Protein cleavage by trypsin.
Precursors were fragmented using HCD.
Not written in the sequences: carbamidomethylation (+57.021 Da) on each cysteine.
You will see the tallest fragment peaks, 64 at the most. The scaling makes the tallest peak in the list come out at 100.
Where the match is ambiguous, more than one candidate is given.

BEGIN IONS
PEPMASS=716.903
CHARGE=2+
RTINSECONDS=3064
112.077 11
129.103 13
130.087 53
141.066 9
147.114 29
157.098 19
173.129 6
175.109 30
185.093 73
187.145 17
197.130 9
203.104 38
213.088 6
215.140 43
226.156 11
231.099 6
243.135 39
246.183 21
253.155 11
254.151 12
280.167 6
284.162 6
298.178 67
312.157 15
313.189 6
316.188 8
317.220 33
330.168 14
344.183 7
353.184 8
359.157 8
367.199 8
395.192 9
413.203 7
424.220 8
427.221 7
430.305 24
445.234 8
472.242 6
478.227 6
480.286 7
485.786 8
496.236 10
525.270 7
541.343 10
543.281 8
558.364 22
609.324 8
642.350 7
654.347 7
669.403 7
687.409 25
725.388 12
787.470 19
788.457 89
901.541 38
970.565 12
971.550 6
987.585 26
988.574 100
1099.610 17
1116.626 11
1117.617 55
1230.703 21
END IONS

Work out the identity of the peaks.
y1 147.114, y2 246.183, y3 317.220, y4 430.305, y5 558.364, y6 687.409, y7 788.457, y8 901.541, y9 988.574, y10 1117.617, y11 1230.703, b2 203.104, b3 316.188, b4 445.234, y1-H2O 129.103, y1-NH3 130.087, y5-NH3 541.343, y9-H2O 970.565, y9-NH3 971.550, y9-H2O++ 485.786, y10-H2O 1099.610, b2-H2O 185.093, b3-H2O 298.178, b4-H2O 427.221, a2 175.109, internal-TL-CO 187.145, internal-TL-H2O 197.130, internal-TQ[+0.9840]-H2O 213.088, internal-TL 215.140, internal-TQ[+0.9840] 231.099, internal-LE 243.135, internal-LES-H2O 312.157, internal-QLA 313.189, internal-LES 330.168, internal-TLE 344.183, internal-TQ[+0.9840]Q 359.157, internal-LTQ[+0.9840]Q 472.242

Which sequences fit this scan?
TTLESLTQ[+0.9840]QLAVK, very strong, 98%

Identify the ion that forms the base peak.
The annotation at m/z 988.574 is y9, which stands for the last 9 residues (SLTQQLAVK), charge 1+.

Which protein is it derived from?
Transcription factor SOX-5 (SOX5, P35711), residues 499 to 511.

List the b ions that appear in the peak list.
b2, b3 and b4.

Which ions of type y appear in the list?
y1, y2, y3, y4, y5, y6, y7, y8, y9, y10 and y11.